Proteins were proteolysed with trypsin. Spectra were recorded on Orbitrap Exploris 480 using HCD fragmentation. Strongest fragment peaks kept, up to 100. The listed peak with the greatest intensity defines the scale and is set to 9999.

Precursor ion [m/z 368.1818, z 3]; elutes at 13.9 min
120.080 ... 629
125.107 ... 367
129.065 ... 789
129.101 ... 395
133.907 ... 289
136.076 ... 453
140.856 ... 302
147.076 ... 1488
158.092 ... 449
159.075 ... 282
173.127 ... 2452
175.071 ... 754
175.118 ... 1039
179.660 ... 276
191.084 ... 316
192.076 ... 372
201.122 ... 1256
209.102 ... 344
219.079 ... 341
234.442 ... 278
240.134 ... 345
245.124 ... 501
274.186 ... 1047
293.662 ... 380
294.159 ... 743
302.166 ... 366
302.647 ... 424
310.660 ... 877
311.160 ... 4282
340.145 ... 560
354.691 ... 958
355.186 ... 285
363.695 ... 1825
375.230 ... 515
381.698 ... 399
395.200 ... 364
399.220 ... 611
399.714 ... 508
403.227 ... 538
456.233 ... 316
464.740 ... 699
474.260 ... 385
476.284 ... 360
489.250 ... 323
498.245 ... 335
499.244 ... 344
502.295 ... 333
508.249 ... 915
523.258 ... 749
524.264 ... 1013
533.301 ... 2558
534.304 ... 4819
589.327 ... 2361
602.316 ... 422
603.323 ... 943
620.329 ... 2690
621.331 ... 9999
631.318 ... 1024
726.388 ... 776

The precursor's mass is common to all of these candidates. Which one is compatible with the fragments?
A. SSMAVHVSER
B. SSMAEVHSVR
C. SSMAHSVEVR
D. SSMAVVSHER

Which one? C, SSMAHSVEVR.

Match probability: 0.99
Fragment ions: 147.076 is a2 | 158.092 is y1-NH3 | 175.071 is b2 | 175.118 is y1 | 274.186 is y2 | 354.691 is y6-H2O++ | 355.186 is y6-NH3++ | 363.695 is y6++ | 395.200 is int. AHSV | 399.220 is y7++ | 403.227 is y3 | 464.740 is y8++ | 499.244 is y9-H2O++ | 502.295 is y4 | 508.249 is y9++ | 589.327 is y5 | 726.388 is y6